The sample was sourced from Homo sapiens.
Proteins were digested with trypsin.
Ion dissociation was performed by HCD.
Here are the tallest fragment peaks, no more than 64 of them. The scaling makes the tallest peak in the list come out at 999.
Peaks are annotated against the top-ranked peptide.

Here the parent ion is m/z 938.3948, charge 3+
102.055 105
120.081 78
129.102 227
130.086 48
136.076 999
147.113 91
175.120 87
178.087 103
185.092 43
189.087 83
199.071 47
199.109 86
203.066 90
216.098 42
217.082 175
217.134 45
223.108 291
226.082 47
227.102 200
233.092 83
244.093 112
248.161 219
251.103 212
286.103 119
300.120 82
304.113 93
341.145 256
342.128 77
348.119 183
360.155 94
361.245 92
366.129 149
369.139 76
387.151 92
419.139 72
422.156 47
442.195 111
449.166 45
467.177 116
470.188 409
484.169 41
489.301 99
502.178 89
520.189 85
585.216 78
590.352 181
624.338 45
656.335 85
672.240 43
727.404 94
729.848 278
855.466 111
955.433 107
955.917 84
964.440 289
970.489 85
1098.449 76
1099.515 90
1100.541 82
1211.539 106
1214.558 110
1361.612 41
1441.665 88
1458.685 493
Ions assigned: imm(E) 102.055, imm(F) 120.081, y1-H2O 129.102, y1-NH3 130.086, imm(Y) 136.076, y1 147.113, internal-DT-CO 189.087, internal-DT-H2O 199.071, internal-PE-CO 199.109, internal-SD 203.066, internal-EN-CO 216.098, internal-DT 217.082, a2 223.108, internal-EN-H2O 226.082, internal-PE 227.102, b2-H2O 233.092, internal-EN 244.093, y2 248.161, b2 251.103, internal-SDT-H2O 286.103, internal-SDP 300.120, internal-SDT 304.113, internal-PEN 341.145, internal-DPE 342.128, b3-H2O 348.119, internal-PFD 360.155, y3 361.245, b3 366.129, internal-TDSD 419.139, b4-H2O 449.166, b4 467.177, internal-PENE 470.188, y4 489.301, y5 590.352, y6 727.404, y12^2 729.848, y7 855.466, y16-H2O^2 955.433, y16-NH3^2 955.917, y16^2 964.440, y8 970.489, y10 1214.558, y12-NH3 1441.665, y12 1458.685
Candidate: YSDTTDSDPENEPFDEDQHTQITK picked at isotope +1
Confidence: 0.90
Cleavages seen: 14 of 23; From protein: Phosphatidylinositol 3,4,5-trisphosphate 3-phosphatase and dual-specificity protein phosphatase PTEN (PTEN, P60484); Location: 379-402; Taxon: Homo sapiens; Residues whose order the peaks leave open: Y1-S2, T5-D8, P9-E12, P13-F14, D15-E16